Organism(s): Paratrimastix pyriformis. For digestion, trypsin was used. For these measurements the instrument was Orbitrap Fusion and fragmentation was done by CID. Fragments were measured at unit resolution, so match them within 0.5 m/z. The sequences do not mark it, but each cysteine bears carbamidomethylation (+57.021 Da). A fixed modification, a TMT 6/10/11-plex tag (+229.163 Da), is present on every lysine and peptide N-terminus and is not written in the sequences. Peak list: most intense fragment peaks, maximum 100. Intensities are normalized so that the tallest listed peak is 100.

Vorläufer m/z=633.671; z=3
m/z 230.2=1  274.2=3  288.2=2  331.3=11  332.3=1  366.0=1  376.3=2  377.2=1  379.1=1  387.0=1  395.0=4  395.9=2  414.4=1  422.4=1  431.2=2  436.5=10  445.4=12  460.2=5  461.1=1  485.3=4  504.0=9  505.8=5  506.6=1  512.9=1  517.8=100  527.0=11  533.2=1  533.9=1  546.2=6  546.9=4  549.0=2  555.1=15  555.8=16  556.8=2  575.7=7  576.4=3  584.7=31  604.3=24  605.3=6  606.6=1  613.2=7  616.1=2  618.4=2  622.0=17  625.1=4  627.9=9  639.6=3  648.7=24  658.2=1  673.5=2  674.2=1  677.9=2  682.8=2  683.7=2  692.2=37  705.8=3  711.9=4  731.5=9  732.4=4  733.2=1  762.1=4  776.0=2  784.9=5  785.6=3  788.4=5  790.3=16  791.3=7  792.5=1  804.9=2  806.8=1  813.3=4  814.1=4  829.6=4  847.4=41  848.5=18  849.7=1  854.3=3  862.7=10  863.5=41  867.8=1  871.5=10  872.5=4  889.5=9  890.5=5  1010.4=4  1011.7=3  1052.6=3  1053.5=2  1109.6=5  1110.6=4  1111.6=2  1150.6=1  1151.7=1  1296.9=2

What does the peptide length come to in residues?
It has 16 residues.

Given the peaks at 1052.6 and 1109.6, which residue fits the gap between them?
Between the peaks lies a gap of 57.0, matching glycine (G), for which the residue mass is 57.0.

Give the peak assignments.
{"274.2": "y(2) +VR", "331.3": "y(3) +G", "460.2": "y(4) +E", "604.3": "y(6) +SG", "790.3": "y(7) +W", "847.4": "y(8) +G", "1010.4": "y(9) +Y", "505.8": "y(9)(2+)", "584.7": "y(11)(2+) +GT", "485.3": "b(3) +LAA", "731.5": "b(5) +VF", "788.4": "b(6) +G", "889.5": "b(7) +T", "445.4": "b(7)(2+)", "1052.6": "b(8) +Y", "527.0": "b(8)(2+)", "1109.6": "b(9) +G", "555.8": "b(9)(2+)", "648.7": "b(10)(2+) +W", "692.2": "b(11)(2+) +S", "784.9": "b(13)(2+) +GE", "862.7": "b(15)(2+) +GV", "871.5": "b(7)-H2O", "517.8": "b(8)-H2O(2+)", "682.8": "b(11)-H2O(2+)", "776.0": "b(13)-H2O(2+)", "627.9": "p-H2O(3+)", "461.1": "y(4) 13C", "605.3": "y(6) 13C", "732.4": "b(5) 13C", "791.3": "y(7) 13C", "848.5": "y(8) 13C", "872.5": "b(7)-H2O 13C", "890.5": "b(7) 13C", "1110.6": "b(9) 13C"}

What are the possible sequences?
LAAVFGTYGWSGEGVR 99%